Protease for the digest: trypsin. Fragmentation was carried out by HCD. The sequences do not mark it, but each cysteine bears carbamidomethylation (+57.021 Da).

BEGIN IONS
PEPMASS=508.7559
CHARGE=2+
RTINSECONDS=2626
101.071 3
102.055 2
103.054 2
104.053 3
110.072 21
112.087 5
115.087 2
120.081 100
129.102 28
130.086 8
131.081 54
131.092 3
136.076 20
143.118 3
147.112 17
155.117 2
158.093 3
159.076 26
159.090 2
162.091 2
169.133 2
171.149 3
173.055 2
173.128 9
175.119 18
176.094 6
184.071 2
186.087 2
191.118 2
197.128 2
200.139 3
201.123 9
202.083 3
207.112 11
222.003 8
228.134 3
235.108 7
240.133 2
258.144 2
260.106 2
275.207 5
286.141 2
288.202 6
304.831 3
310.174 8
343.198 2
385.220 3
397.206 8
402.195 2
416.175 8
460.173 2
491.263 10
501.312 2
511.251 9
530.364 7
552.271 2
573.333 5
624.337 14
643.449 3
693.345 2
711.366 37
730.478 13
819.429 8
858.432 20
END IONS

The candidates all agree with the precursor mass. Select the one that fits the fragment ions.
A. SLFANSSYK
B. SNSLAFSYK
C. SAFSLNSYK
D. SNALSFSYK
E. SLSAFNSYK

Answer: C

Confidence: firm
Interpreted peaks: 147.112 y1, 310.174 y2, 397.206 y3, 511.251 y4, 624.337 y5, 711.366 y6, 858.432 y7, 159.076 b2, 129.102 y1-H2O, 130.086 y1-NH3, 693.345 y6-H2O, 131.081 a2, 173.128 internal SL-CO, 184.071 internal NS-H2O, 200.139 internal LN-CO, 201.123 internal SL, 202.083 internal NS, 207.112 internal FS-CO, 228.134 internal LN, 235.108 internal FS, 402.195 internal SLNS, 120.081 imm. F, 136.076 imm. Y